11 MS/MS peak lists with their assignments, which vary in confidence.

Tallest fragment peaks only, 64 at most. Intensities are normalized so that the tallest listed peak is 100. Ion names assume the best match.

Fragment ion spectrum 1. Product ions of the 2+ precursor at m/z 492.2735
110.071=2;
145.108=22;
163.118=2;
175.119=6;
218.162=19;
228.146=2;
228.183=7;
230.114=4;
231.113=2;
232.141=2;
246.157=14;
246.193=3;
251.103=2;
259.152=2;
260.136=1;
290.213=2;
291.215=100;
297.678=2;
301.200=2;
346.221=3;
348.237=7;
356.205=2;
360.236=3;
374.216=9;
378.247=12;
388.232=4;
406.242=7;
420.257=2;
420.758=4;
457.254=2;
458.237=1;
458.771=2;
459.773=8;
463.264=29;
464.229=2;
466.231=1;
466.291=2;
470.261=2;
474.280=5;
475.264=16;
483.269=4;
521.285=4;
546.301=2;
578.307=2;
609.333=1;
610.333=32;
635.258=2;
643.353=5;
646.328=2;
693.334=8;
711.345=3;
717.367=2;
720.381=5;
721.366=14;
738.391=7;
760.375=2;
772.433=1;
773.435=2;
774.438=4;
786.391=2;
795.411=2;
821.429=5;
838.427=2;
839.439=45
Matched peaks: no ion series assigned
ID: no reliable match

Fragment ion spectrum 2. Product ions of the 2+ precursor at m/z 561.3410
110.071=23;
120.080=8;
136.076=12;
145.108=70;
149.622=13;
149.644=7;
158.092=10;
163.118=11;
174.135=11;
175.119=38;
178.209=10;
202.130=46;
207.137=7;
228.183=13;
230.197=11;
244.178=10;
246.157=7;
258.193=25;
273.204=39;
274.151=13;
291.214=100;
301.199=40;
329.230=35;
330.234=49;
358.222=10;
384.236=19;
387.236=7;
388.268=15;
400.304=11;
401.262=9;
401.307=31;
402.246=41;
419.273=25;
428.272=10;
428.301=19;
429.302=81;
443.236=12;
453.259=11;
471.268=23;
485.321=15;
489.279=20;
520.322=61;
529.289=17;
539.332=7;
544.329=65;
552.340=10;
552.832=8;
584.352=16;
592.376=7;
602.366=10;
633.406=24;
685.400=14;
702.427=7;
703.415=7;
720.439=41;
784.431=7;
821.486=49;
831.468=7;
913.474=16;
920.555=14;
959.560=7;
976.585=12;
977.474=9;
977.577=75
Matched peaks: 291.214 = y1; 419.273 = y2; 520.322 = y3; 633.406 = y4; 720.439 = y5; 920.555 = y7; 202.130 = b1; 402.246 = b3; 489.279 = b4; 602.366 = b5; 703.415 = b6; 831.468 = b7; 273.204 = y1-H2O; 401.262 = y2-H2O; 702.427 = y5-H2O; 384.236 = b3-H2O; 471.268 = b4-H2O; 584.352 = b5-H2O; 685.400 = b6-H2O; 174.135 = a1; 552.340 = precursor-H2O 2+; 552.832 = precursor-NH3 2+; 145.108 = cleaved tag
ID: [iTRAQ4plex]-GLSSLTQK[iTRAQ4plex]
Certainty: 50%
Competing matches: [iTRAQ4plex]-GLSLSTQK[iTRAQ4plex] (confidence 5%); another sequence or form (confidence 45%)
The peaks leave doubt about the order of one residue pair.

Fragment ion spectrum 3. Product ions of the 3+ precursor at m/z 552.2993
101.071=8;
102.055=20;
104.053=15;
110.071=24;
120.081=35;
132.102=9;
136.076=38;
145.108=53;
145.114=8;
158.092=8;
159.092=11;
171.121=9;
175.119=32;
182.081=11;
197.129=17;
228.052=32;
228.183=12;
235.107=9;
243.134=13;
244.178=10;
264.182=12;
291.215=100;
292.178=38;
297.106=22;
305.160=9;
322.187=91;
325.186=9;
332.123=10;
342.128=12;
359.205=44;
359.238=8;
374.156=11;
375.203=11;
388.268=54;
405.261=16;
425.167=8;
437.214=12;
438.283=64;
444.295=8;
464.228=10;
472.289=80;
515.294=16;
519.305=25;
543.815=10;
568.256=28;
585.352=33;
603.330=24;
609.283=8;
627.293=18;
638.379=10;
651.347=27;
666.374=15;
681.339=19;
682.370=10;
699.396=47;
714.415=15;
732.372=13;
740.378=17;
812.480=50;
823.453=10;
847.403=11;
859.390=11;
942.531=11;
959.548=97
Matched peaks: no ion series assigned
ID: not identified

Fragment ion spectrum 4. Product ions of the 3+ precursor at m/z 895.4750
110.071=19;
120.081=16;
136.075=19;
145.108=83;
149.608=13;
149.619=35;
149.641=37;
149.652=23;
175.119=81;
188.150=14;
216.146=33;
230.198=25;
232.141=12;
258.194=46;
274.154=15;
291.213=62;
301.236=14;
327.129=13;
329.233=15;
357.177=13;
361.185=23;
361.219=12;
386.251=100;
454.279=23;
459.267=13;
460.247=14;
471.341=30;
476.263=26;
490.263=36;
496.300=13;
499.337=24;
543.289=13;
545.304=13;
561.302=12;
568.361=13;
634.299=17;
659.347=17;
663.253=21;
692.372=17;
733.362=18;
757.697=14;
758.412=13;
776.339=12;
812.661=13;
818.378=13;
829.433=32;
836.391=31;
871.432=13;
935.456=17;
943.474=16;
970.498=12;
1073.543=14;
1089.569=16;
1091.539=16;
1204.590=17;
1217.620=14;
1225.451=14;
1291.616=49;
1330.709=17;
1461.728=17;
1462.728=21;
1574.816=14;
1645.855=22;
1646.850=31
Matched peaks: no ion series assigned
ID: not identified

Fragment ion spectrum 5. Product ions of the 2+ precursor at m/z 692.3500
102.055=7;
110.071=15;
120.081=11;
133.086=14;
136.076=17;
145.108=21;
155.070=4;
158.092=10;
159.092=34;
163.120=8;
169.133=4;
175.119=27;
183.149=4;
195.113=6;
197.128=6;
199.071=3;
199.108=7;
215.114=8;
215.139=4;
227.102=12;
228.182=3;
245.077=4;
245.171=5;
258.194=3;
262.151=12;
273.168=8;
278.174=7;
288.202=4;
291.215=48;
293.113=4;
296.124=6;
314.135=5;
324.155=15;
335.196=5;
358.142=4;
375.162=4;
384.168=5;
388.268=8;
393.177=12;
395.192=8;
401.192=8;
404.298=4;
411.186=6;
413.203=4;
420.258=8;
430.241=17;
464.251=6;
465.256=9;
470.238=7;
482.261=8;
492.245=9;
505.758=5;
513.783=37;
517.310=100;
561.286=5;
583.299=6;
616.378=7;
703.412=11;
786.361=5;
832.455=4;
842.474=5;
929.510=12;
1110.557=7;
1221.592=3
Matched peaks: no ion series assigned
ID: none found

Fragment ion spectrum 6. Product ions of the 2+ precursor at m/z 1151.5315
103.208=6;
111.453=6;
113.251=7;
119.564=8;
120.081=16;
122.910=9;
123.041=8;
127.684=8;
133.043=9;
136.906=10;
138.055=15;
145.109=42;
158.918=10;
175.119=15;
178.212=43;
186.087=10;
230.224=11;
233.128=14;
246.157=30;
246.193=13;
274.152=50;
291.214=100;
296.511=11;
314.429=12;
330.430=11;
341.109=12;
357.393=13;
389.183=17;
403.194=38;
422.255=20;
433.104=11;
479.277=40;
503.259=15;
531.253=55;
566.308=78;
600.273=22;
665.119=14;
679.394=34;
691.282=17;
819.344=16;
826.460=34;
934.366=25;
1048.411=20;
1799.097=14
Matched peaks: no ion series assigned
ID: none found

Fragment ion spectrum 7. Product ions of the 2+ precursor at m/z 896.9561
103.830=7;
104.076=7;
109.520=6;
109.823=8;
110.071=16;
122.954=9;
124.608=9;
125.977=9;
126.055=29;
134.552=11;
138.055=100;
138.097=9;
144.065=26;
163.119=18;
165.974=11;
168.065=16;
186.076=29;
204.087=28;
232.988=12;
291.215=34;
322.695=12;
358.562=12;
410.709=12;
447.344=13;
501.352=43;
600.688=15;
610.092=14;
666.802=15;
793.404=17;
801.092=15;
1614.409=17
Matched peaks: no ion series assigned
ID: no confident match

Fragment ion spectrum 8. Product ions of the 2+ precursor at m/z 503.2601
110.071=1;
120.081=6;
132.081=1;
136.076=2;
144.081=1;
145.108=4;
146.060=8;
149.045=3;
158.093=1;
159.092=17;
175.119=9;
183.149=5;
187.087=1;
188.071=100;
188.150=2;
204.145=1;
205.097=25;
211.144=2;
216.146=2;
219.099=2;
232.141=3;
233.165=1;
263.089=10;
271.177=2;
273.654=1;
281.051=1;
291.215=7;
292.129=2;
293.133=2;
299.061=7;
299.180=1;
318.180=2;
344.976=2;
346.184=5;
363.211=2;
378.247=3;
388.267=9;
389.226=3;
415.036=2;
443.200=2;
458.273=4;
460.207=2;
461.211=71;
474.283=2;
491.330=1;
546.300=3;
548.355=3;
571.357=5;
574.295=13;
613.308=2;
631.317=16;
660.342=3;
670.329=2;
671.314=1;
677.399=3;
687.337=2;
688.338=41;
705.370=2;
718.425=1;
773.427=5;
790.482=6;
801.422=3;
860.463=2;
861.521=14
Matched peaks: 175.119 = y1; 458.273 = y4; 232.141 = b1; 346.184 = b2; 461.211 = b3; 158.093 = y1-NH3; 443.200 = b3-H2O; 204.145 = a1; 145.108 = cleaved tag
ID: [iTRAQ4plex]-SNDSSVPR
Certainty: 40%
Competing matches: another sequence or form (confidence 60%)

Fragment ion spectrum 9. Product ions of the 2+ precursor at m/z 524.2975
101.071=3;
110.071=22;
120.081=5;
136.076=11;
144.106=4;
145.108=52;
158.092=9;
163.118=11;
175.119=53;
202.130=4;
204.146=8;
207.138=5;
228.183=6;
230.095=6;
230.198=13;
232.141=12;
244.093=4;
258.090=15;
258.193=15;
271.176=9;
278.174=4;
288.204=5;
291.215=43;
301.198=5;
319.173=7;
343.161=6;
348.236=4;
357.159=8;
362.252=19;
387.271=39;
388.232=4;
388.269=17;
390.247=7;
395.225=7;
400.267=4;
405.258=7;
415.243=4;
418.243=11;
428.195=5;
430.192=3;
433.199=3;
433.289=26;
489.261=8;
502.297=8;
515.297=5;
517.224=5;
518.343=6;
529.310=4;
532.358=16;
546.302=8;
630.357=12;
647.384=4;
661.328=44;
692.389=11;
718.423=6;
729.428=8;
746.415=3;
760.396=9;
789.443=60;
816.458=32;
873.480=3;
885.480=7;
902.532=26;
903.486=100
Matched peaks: 291.215 = y1; 630.357 = y4; 729.428 = y5; 816.458 = y6; 232.141 = b1; 319.173 = b2; 418.243 = b3; 204.146 = a1; 390.247 = a3; 515.297 = precursor-H2O 2+; 110.071 = imm(H); 145.108 = cleaved tag
ID: [iTRAQ4plex]-SSVAHMK[iTRAQ4plex]
Certainty: 30%
Competing matches: another sequence or form (confidence 70%)

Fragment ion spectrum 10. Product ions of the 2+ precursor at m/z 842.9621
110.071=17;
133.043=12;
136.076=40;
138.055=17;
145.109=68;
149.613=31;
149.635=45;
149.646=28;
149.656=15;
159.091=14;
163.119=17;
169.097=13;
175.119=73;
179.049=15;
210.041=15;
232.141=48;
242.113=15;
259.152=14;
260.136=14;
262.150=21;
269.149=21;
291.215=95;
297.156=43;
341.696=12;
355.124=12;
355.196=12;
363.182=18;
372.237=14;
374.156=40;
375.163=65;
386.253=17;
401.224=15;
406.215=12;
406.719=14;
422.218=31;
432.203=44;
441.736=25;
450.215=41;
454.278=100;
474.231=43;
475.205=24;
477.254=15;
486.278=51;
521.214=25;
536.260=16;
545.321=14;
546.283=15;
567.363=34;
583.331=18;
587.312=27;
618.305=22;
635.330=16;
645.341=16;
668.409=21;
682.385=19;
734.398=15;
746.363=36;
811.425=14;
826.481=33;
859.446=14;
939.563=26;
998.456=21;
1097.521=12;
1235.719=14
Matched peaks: no ion series assigned
ID: no peptide assigned

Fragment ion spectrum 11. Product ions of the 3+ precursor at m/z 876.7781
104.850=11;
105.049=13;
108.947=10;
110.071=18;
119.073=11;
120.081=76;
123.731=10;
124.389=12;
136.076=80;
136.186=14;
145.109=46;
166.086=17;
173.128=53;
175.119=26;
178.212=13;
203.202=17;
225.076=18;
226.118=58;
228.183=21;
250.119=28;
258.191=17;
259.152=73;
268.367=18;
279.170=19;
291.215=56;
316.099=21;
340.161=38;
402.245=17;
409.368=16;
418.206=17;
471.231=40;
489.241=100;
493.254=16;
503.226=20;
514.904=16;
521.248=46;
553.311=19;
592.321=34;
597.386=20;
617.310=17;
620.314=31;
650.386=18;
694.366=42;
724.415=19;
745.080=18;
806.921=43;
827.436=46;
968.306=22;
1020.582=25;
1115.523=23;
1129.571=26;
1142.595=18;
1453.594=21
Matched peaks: no ion series assigned
ID: no reliable match

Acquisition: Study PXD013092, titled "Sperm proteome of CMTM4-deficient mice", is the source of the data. Sample: Mus musculus. Conditions of this sample: material: sperm; itraq mix: Cmtm4 knockout and wild type. The protein sample was treated with trypsin for digestion. Data were collected on Q Exactive.